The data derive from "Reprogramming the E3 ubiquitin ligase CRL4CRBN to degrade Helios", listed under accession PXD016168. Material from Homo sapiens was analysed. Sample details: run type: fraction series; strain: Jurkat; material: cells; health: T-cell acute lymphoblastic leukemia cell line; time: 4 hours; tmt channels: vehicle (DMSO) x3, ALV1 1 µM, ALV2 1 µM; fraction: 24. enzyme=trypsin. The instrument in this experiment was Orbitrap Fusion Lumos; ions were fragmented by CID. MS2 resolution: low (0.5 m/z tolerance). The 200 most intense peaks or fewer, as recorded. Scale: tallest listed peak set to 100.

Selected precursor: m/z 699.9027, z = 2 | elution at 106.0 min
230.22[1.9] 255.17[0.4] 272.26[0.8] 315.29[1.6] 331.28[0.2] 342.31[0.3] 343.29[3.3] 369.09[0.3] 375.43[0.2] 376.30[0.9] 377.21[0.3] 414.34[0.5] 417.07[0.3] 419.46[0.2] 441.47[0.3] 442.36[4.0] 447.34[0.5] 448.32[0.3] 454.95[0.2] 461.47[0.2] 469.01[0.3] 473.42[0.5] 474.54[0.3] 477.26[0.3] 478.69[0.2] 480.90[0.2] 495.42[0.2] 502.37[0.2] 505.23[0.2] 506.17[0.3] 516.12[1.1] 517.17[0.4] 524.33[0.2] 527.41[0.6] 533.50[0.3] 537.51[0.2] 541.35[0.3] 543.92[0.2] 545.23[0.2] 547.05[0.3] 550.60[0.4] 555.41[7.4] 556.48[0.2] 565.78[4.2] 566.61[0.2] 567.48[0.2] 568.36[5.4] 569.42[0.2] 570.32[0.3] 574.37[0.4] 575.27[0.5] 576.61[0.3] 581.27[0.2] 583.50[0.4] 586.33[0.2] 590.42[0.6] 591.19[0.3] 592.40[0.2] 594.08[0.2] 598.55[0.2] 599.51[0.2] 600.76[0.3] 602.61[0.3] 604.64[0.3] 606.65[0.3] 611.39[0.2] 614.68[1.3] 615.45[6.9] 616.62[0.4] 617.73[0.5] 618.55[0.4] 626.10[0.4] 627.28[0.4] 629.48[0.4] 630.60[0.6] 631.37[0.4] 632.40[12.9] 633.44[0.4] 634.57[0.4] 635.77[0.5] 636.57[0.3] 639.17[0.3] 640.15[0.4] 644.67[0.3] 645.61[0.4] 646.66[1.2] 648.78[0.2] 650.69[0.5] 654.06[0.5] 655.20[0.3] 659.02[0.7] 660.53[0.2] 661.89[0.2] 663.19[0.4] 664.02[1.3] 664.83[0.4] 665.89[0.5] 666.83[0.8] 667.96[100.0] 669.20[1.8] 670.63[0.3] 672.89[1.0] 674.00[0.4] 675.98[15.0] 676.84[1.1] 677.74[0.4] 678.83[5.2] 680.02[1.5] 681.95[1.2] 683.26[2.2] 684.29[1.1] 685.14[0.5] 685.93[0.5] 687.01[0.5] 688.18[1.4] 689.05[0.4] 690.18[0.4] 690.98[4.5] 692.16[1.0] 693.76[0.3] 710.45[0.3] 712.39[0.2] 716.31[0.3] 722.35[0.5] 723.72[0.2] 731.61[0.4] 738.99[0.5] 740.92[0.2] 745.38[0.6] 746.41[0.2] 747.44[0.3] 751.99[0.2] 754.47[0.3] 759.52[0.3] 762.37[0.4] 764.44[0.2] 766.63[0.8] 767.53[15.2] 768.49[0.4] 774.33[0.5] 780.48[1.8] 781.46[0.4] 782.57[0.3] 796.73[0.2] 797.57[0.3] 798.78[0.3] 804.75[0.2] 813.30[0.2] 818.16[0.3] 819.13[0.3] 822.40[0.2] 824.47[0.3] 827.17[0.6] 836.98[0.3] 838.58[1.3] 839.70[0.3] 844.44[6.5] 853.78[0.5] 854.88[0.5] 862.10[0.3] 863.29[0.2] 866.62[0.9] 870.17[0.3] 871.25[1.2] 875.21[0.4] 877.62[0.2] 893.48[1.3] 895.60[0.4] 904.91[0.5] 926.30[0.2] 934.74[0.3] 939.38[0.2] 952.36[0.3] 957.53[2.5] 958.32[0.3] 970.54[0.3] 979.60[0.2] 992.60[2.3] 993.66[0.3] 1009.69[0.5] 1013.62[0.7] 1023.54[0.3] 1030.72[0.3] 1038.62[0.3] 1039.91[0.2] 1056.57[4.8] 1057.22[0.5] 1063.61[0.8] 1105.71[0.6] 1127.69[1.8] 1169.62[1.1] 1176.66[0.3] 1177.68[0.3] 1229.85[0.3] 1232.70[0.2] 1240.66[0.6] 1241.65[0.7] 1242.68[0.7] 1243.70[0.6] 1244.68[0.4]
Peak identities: 343.29 b1; 442.36 b2; 555.41 b3; 556.48 b3 isotope; 615.45 y5-NH3; 616.62 y5-NH3 isotope; 632.40 y5; 633.44 y5 isotope; 690.98 parent-H2O++; 767.53 b5; 768.49 b5 isotope; 844.44 y7; 957.53 y8; 1056.57 y9
Interpretation: [TMT6plex]-IVLPDVM[Oxidation]NPR
Confidence in the match: 0.99
PTMs: a TMT 6/10/11-plex tag on the N-terminus and oxidation on M7
Molecular formula: C59[13C]4H108N15[15N]O17S
Monoisotopic mass: 1397.7904 Da
Precursor error: +0.3 ppm
Intensity explained: 24%
Cleavages seen: 4 of 9
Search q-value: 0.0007
Measured neutral mass: 1397.791 Da